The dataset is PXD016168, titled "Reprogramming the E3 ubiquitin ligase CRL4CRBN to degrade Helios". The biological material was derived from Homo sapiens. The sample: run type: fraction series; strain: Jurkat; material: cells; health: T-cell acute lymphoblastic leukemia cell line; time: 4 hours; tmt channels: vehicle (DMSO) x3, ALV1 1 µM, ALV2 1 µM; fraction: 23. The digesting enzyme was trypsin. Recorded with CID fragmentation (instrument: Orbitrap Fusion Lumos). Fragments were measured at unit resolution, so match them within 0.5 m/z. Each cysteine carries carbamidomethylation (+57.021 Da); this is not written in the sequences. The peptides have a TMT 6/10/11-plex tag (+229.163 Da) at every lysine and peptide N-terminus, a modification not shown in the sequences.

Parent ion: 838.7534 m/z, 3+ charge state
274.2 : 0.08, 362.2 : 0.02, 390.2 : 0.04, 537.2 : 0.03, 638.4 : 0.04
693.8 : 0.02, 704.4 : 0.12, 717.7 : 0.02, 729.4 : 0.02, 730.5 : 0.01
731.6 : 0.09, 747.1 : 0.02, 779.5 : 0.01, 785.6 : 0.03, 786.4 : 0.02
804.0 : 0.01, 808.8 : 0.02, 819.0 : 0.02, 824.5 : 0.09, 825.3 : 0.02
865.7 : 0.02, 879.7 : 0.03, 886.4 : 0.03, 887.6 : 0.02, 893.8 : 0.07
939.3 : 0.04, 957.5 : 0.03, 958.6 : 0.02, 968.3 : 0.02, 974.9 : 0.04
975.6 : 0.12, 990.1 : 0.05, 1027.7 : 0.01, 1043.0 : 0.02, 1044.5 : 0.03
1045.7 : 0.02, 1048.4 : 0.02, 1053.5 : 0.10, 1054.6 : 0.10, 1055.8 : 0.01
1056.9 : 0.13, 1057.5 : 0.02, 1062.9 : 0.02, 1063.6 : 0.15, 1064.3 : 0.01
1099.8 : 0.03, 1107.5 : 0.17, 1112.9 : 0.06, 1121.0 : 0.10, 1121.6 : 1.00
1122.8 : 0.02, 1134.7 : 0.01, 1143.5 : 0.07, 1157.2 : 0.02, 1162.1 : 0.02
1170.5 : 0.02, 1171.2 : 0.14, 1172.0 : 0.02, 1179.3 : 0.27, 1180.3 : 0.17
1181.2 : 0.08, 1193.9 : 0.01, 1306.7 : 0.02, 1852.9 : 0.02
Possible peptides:
#1 CFTFTASFNRPNLYYEVR - 99%
PTMs: only the fixed ones
Error: +0.8 ppm
Cleavages seen: 12 of 17
Protein's organism: Homo sapiens
Order not shown by the fragments: F4-T5, F8-R10, P11-L13
What each peak is: 274.2 -> y2; 390.2 -> b1; 537.2 -> b2; 638.4 -> b3; 729.4 -> y5; 731.6 -> b10²⁺; 824.5 -> y6-H2O; 886.4 -> b5; 887.6 -> b5 13C; 893.8 -> b13²⁺; 957.5 -> b6; 974.9 -> b14²⁺; 1044.5 -> b7; 1045.7 -> b7 13C; 1053.5 -> y8; 1056.9 -> b15²⁺; 1121.0 -> b16²⁺; 1170.5 -> b17²⁺